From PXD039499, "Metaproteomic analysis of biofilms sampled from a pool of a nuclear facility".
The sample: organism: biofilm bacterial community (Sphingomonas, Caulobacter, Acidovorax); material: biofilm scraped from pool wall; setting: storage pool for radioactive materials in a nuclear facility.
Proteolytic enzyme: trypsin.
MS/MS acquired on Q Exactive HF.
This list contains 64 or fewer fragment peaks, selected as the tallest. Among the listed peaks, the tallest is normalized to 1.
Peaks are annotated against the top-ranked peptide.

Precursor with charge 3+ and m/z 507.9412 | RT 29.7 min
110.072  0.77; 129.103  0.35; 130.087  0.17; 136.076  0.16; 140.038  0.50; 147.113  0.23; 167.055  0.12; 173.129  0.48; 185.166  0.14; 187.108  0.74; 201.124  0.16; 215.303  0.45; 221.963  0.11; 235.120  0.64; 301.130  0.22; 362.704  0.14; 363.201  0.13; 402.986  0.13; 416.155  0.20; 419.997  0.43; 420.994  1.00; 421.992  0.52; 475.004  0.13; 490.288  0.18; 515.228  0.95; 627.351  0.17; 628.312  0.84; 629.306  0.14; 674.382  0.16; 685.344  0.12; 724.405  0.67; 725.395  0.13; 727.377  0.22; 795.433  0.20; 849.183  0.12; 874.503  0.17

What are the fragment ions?
y1 +K 147.113; y4 +ITE 490.288; y5 +H 627.351; y6 +P 724.405; y6++ 362.704; y7 +A 795.433; b2 +HY 301.130; b3 +D 416.155; b4 +V 515.228; b5 +I 628.312; b6 +V 727.377; y1-H2O 129.103; y1-NH3 130.087; int. PH 235.120; H immonium 110.072; Y immonium 136.076

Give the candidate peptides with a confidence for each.
HYDVIVAPHITEK
Probability correct: 99%

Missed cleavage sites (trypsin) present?
Count: 0.

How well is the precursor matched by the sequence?
Calculated m/z 507.9402 implies an error of +2.0 ppm.

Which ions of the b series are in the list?
b2, b3, b4, b5 and b6.

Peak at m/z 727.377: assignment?
The signal at m/z 727.377 is annotated b6: the first 6 residues (HYDVIV), charge 1+.